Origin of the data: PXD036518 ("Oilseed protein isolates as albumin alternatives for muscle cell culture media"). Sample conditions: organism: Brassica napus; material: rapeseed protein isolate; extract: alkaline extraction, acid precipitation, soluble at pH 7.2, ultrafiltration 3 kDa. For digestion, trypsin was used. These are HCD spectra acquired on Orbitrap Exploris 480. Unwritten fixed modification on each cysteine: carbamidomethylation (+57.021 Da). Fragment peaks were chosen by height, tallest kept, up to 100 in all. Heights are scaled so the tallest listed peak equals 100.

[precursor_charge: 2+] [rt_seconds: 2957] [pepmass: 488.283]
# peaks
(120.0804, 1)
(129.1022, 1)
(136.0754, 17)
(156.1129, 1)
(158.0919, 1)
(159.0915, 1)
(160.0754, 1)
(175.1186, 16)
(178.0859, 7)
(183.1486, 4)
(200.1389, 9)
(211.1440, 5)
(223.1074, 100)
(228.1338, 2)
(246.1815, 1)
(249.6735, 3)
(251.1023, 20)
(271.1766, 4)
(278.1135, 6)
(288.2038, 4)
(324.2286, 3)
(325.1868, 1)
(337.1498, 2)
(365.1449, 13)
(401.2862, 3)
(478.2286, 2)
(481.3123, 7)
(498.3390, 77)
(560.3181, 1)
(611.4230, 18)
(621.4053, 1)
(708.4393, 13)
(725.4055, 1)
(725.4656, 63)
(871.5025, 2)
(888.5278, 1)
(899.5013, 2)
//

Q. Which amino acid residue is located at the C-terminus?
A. R = arginine.

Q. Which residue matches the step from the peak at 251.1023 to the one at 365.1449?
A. A residue mass of 114.0429, that of asparagine (N), matches the observed gap of 114.0426.

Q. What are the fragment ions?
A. 175.12: y_1 | 288.20: y_2 | 401.29: y_3 | 498.34: y_4 | 249.67: y_4 2+ | 611.42: y_5 | 725.47: y_6 | 888.53: y_7 | 251.10: b_2 | 365.14: b_3 | 478.23: b_4 | 158.09: y_1-NH3 | 271.18: y_2-NH3 | 481.31: y_4-NH3 | 708.44: y_6-NH3 | 871.50: y_7-NH3 | 223.11: a_2 | 337.15: a_3 | 183.15: internal LP-CO | 200.14: internal NL-CO | 211.14: internal LP | 228.13: internal NL | 278.11: internal YN | 324.23: internal LPI | 325.19: internal NLP | 136.08: imm Y

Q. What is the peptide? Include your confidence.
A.
#1 SYNLPILR - 99%

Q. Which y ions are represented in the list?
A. y1, y2, y3, y4, y5, y6 and y7.